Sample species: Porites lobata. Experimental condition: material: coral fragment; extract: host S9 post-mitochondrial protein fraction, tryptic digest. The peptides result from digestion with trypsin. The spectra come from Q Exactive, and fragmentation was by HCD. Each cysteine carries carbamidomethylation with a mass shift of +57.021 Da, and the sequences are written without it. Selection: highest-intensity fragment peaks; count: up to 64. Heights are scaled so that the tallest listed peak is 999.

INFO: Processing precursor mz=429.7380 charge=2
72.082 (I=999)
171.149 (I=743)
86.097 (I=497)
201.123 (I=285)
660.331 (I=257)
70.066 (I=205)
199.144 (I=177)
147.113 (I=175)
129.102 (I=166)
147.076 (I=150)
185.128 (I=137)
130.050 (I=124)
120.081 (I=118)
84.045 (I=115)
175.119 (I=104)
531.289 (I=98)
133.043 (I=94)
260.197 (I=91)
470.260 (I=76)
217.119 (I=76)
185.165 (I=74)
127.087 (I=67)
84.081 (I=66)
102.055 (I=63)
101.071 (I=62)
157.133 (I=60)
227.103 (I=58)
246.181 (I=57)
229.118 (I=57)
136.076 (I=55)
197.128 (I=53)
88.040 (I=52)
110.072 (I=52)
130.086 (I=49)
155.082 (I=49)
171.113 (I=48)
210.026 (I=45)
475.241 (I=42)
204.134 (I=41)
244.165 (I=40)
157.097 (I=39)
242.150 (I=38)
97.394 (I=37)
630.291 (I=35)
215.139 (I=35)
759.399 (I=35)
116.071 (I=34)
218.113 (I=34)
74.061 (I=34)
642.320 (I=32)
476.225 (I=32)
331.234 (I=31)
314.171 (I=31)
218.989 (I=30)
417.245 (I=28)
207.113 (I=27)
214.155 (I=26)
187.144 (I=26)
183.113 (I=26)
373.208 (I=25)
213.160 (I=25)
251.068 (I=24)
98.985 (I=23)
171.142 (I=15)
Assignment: VVENLER
Match confidence: 70%
Observed mass: 857.461 Da
Explained peaks:
72.082 (I=999) <V immonium>
171.149 (I=743) <a2+>
86.097 (I=497) <L/I immonium>
201.123 (I=285) <internal VE-CO>
660.331 (I=257) <y5+>
70.066 (I=205) <none>
199.144 (I=177) <b2+>
147.113 (I=175) <none>
129.102 (I=166) <none>
147.076 (I=150) <none>
185.128 (I=137) <none>
130.050 (I=124) <none>
120.081 (I=118) <none>
84.045 (I=115) <E-H2O immonium>
175.119 (I=104) <y1+>
531.289 (I=98) <y4+>
133.043 (I=94) <none>
260.197 (I=91) <none>
470.260 (I=76) <none>
217.119 (I=76) <none>
185.165 (I=74) <none>
127.087 (I=67) <none>
84.081 (I=66) <none>
102.055 (I=63) <E immonium>
101.071 (I=62) <none>
157.133 (I=60) <none>
227.103 (I=58) <none>
246.181 (I=57) <none>
229.118 (I=57) <internal VE>
136.076 (I=55) <none>
197.128 (I=53) <none>
88.040 (I=52) <none>
110.072 (I=52) <none>
130.086 (I=49) <none>
155.082 (I=49) <none>
171.113 (I=48) <none>
210.026 (I=45) <none>
475.241 (I=42) <none>
204.134 (I=41) <none>
244.165 (I=40) <none>
157.097 (I=39) <none>
242.150 (I=38) <none>
97.394 (I=37) <none>
630.291 (I=35) <none>
215.139 (I=35) <none>
759.399 (I=35) <y6+>
116.071 (I=34) <none>
218.113 (I=34) <none>
74.061 (I=34) <none>
642.320 (I=32) <y5-H2O+>
476.225 (I=32) <none>
331.234 (I=31) <none>
314.171 (I=31) <none>
218.989 (I=30) <none>
417.245 (I=28) <y3+>
207.113 (I=27) <none>
214.155 (I=26) <none>
187.144 (I=26) <none>
183.113 (I=26) <none>
373.208 (I=25) <none>
213.160 (I=25) <none>
251.068 (I=24) <none>
98.985 (I=23) <none>
171.142 (I=15) <none>